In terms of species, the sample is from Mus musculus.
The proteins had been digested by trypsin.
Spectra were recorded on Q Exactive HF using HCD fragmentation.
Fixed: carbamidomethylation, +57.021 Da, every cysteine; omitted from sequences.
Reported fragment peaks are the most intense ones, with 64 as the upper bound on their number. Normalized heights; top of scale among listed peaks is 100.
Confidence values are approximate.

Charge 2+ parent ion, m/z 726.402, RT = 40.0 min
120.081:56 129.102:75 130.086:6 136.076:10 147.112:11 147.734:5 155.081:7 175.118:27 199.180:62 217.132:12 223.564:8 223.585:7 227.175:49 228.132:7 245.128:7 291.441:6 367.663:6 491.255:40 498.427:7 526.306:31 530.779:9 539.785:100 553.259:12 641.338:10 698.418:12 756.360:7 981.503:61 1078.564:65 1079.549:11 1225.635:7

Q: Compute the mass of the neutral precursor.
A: The value is 1450.789 Da, the product of (m/z − 1.00728) and 2.

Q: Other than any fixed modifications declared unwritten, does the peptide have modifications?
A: Nope.

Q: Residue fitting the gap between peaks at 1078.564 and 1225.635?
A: The gap is 147.071, which matches phenylalanine (F), residue mass 147.068.

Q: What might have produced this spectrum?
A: LLFPPKDDHTLR
Estimated confidence: 99%

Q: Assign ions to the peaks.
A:
120.081: imm. F
175.118: y1
199.180: a2
217.132: internal-FP-CO
227.175: b2
245.128: internal-FP
491.255: y8++
526.306: y4
530.779: y9-H2O++
539.785: y9++
553.259: internal-PPKDD
641.338: y5
756.360: y6
981.503: y8
1078.564: y9
1225.635: y10

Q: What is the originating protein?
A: DNA topoisomerase 2-alpha (Top2a, Q01320), residues 815 to 826.

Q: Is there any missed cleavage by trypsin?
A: 1 missed, following K6.

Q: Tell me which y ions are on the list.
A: y1, y4, y5, y6, y8, y9 and y10.

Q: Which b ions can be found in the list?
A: b2.